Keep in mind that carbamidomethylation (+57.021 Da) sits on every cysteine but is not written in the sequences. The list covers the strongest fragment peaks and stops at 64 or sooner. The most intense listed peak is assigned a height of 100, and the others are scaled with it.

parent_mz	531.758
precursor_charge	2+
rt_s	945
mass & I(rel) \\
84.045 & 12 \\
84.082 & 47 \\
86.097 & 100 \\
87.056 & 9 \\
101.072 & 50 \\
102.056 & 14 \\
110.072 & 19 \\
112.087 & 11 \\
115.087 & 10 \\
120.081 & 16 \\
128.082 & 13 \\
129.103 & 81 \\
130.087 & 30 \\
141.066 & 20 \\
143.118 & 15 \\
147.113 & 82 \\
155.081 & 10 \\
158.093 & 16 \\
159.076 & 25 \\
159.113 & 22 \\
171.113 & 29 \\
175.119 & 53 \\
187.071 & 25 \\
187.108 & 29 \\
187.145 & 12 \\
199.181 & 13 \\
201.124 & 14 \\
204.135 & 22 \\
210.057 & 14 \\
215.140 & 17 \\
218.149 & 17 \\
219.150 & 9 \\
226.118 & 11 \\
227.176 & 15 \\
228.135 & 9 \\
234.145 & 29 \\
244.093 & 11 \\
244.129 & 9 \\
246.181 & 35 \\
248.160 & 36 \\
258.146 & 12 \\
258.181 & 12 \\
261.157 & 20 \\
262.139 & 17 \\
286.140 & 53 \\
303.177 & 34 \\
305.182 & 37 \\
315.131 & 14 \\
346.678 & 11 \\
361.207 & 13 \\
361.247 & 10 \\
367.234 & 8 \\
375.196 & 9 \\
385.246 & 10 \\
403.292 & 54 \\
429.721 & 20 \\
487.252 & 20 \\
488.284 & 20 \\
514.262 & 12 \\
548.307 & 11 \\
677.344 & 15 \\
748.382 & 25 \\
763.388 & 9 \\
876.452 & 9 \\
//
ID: ADQAENSLSK, 0.99
Modified residues: none
Monoisotopic mass: 1061.4989 Da
Matched intensity: 41%
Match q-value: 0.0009
Matched peaks:
m/z 84.045: Imm-E-H2O
m/z 84.082: Imm-K-NH3
m/z 86.097: Imm-L/I
m/z 87.056: Imm-N
m/z 101.072: Imm-Q
m/z 102.056: Imm-E
m/z 129.103: y(1)-H2O
m/z 130.087: y(1)-NH3
m/z 147.113: y(1)
m/z 159.076: a(2)
m/z 187.071: b(2)
m/z 234.145: y(2)
m/z 315.131: b(3)
m/z 429.721: y(8)-H2O 2+
m/z 548.307: y(5)
m/z 677.344: y(6)
m/z 748.382: y(7)
m/z 876.452: y(8)

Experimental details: Species in the dataset: Caenorhabditis elegans and Homo sapiens. Proteins were subjected to digestion with trypsin. The instrument was Q Exactive HF, and the fragmentation method was HCD.